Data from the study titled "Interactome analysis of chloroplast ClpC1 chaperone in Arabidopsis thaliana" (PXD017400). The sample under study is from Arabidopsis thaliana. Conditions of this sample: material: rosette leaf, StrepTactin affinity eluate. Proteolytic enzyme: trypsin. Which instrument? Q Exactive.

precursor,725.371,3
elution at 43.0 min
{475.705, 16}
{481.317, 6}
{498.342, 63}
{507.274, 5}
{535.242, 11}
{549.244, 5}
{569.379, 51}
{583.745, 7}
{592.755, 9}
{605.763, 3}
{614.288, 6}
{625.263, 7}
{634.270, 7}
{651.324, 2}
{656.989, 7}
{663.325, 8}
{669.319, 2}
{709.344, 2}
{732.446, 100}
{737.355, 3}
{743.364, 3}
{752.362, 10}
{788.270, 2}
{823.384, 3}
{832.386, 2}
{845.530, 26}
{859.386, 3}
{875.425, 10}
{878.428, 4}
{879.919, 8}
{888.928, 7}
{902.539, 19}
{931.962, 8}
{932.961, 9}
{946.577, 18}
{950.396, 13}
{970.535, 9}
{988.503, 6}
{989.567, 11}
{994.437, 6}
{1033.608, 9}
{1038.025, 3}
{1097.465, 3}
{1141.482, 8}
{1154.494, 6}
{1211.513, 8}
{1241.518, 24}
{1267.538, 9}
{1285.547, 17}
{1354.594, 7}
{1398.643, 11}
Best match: VPIIC(cam)TGNDFSTLYAPLIR with an aluminium ion in place of three protons (+23.958 Da) (unlocalised)
Estimated probability: 0.90
Other contenders: none in contention
Ions assigned:
498.342: y4
569.379: y5
732.446: y6
845.530: y7
946.577: y8
1033.608: y9
932.961: y16 2+
1038.025: y18 2+
994.437: b9
481.317: y4-NH3
651.324: y11-H2O 2+
737.355: y13-NH3 2+
1211.513: b11-NH3